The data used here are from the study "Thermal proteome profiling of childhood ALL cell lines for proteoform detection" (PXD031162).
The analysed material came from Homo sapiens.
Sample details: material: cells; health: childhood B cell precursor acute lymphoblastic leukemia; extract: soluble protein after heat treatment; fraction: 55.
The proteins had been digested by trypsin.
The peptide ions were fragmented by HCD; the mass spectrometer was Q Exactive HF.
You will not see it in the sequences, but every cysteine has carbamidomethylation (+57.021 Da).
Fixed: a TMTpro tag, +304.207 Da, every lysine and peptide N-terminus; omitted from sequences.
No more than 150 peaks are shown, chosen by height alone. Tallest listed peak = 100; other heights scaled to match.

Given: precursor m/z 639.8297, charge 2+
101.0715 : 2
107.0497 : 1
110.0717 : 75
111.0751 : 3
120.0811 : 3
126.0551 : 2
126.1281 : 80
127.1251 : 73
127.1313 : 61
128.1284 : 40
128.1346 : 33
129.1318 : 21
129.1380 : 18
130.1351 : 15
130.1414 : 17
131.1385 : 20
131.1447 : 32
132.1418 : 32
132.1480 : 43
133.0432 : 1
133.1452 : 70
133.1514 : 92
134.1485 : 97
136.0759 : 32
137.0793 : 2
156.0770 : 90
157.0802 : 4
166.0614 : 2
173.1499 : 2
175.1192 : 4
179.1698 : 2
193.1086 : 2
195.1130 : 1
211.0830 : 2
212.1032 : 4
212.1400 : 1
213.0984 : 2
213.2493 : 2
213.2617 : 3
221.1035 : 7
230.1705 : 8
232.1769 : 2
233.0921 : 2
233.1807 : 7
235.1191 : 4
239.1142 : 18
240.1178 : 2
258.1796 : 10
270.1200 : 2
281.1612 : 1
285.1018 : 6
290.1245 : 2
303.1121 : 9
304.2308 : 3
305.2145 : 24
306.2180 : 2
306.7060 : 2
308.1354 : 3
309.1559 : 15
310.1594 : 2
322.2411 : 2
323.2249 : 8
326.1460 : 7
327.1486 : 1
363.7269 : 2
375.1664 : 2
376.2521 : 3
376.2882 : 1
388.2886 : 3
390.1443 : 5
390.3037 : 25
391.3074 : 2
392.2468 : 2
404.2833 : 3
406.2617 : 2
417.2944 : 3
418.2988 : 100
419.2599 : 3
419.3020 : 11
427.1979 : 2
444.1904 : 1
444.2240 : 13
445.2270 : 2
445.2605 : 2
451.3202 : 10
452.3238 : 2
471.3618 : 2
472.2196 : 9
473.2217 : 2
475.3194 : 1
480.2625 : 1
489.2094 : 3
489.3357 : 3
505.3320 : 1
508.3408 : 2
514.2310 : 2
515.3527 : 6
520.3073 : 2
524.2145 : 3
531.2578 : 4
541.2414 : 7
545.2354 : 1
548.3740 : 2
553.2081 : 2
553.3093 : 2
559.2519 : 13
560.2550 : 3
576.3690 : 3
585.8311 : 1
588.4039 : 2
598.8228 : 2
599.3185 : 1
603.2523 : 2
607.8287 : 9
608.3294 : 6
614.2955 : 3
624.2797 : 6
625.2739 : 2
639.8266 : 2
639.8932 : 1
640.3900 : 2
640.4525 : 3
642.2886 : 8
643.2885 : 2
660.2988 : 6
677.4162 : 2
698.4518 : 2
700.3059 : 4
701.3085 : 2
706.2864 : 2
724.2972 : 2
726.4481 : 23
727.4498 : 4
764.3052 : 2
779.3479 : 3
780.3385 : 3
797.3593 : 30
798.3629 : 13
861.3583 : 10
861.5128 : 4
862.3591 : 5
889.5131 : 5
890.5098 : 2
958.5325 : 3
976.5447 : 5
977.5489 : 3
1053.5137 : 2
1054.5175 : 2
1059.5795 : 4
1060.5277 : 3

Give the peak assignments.
110.07  imm(H)
111.08  imm(H) 13C
126.13  reporter ion
127.13  reporter ion
127.13  reporter ion
128.13  reporter ion
128.13  reporter ion
129.13  reporter ion
129.14  reporter ion
130.14  reporter ion
130.14  reporter ion
131.14  reporter ion
131.14  reporter ion
132.14  reporter ion
132.15  reporter ion
133.15  reporter ion
133.15  reporter ion
134.15  reporter ion
136.08  imm(Y)
137.08  imm(Y) 13C
156.08  y1
157.08  y1 13C
195.11  PP internal
212.10  PN internal
239.11  y2-CH4SO
240.12  y2-CH4SO 13C
285.10  y2-H2O
303.11  y2
305.21  tag ion
306.22  tag ion 13C
309.16  PPN internal
310.16  PPN internal 13C
326.15  y3-CH4SO
327.15  y3-CH4SO 13C
375.17  PNY internal
390.14  y3
390.30  a1
391.31  a1 13C
418.30  b1
419.30  b1 13C
472.22  PPNY internal
473.22  PPNY internal 13C
489.21  y4-CH4SO
515.35  b2
553.21  y4
559.25  PPNYS internal
560.26  PPNYS internal 13C
603.25  y5-CH4SO
607.83  precursor-CH4SO^2+
608.33  precursor-CH4SO^2+ 13C
639.83  precursor^2+
698.45  a4
700.31  y6-CH4SO
701.31  y6-CH4SO 13C
706.29  PPNYSM(+15.99) internal
726.45  b4
727.45  b4 13C
764.31  y6
797.36  y7-CH4SO
798.36  y7-CH4SO 13C
861.36  y7
861.51  a5
862.36  y7 13C
889.51  b5
890.51  b5 13C
958.53  b6-H2O
976.54  b6
977.55  b6 13C
1059.58  b7-CH4SO

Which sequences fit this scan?
LPPNYSM(+15.99)H (prob. 99%)

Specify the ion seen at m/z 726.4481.
The ion b4 gives the peak at m/z 726.4481; it corresponds to the first 4 residues (LPPN), charge 1+.

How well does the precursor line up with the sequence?
+3.9 ppm, based on a calculated m/z of 639.8272.

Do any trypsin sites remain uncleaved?
Zero.